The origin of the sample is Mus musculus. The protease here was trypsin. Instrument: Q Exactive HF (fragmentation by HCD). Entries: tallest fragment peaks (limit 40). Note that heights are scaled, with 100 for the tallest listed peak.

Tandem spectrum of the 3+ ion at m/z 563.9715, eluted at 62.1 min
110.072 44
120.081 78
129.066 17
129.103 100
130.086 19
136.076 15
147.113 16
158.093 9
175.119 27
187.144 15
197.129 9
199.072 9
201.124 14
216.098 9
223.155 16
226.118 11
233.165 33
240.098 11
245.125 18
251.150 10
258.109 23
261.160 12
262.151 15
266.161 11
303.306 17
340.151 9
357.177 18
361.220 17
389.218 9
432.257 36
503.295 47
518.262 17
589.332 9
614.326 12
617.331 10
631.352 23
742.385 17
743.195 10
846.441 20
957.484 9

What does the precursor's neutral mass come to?
1688.893 Da, i.e. (m/z − 1.00728) × 3.

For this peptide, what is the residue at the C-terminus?
R, that is, arginine.

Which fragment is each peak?
y1	175.119
y2	262.151
y3	361.220
y4	432.257
y5	503.295
y6	631.352
y8	846.441
b2	261.160
b3	389.218
b4	518.262
b5	617.331
y1-NH3	158.093
y2-NH3	245.125
y6-NH3	614.326
y7-NH3	742.385
y9-NH3	957.484
a2	233.165
a5	589.332
int. QS	216.098
int. QE-H2O	240.098
int. QE	258.109
int. QEV	357.177
immonium F	120.081

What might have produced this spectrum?
1) FIQEVVQSQQAAVSR	99%

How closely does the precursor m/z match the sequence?
From the calculated m/z, 563.9688, an error of +4.8 ppm follows.

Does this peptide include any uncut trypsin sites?
Missed sites: 0.

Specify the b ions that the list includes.
b2, b3, b4 and b5.